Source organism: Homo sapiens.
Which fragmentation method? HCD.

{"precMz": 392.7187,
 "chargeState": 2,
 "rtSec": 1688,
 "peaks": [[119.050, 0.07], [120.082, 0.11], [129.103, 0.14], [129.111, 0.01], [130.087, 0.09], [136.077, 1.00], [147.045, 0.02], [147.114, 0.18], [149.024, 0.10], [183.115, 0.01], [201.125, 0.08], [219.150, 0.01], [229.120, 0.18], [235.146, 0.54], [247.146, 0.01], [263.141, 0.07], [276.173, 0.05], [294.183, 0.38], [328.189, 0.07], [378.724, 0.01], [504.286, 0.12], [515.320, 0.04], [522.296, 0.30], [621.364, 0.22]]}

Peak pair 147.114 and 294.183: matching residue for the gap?
Difference 147.069, in line with phenylalanine (F) (residue mass 147.068).

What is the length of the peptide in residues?
Its length is 6 residues.

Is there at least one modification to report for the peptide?
No.

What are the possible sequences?
YVLDFK
ID confidence: strong, 95%

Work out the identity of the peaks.
120.082: immonium F | 129.103: y1-H2O | 130.087: y1-NH3 | 136.077: immonium Y | 147.114: y1 | 201.125: internal LD-CO | 229.120: internal LD | 235.146: a2 | 263.141: b2 | 276.173: y2-H2O | 294.183: y2 | 328.189: internal VLD | 504.286: y4-H2O | 522.296: y4 | 621.364: y5

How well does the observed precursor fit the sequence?
Compared with the calculated m/z (392.7156), the error amounts to +7.8 ppm.

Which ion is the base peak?
m/z 136.077, ion immonium Y, the immonium ion of tyrosine.

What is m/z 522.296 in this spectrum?
Peak m/z 522.296 -> y4: the last 4 residues (LDFK), charge 1+.

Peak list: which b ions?
b2.